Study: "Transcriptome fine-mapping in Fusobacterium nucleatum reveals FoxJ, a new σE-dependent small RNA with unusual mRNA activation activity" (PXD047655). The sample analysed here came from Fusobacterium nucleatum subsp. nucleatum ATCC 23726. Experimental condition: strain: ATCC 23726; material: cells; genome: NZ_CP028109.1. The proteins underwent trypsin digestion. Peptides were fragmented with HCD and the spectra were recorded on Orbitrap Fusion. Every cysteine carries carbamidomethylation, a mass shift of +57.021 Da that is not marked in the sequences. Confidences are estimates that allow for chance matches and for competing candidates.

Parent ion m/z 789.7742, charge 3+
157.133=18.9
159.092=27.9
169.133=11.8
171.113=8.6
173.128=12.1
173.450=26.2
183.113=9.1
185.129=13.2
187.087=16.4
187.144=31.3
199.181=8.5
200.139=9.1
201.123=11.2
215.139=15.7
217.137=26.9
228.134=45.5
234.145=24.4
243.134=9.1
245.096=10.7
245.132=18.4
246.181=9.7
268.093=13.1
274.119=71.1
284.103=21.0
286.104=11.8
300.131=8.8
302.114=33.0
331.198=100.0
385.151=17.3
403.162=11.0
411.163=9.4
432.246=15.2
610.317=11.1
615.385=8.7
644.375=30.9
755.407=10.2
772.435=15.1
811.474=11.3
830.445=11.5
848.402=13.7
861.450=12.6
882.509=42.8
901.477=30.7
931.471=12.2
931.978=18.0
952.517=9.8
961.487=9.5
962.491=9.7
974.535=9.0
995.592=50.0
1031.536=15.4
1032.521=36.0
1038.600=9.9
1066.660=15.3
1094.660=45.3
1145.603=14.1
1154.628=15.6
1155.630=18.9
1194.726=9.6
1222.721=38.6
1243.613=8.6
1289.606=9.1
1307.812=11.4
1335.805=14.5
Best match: ALEGLRLELVQLMEQGNQVVK
Confidence: 0.99
Alternative assignments: none found
Monoisotopic mass: 2366.2992 Da
Precursor error: +0.7 ppm
Share of listed intensity explained: 34%
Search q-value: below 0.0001
Protein match: Autotransporter beta-domain protein (HMPREF0397_1283, D5RDJ8)
Taxon: Fusobacterium nucleatum
Residues whose order the peaks leave open: A1-L2, E3-E8, G16-Q18, V20-K21
Peak labels:
ion	m/z
a2	157.133
y3²⁺	173.128
b2	185.129
y2	246.181
internal QGN	300.131
y6	644.375
y7-NH3	755.407
y7	772.435
b8	882.509
y8	901.477
b9	995.592
y9	1032.521
a10	1066.660
b10	1094.660
y10	1145.603
a11	1194.726
b11	1222.721
a12	1307.812
b12	1335.805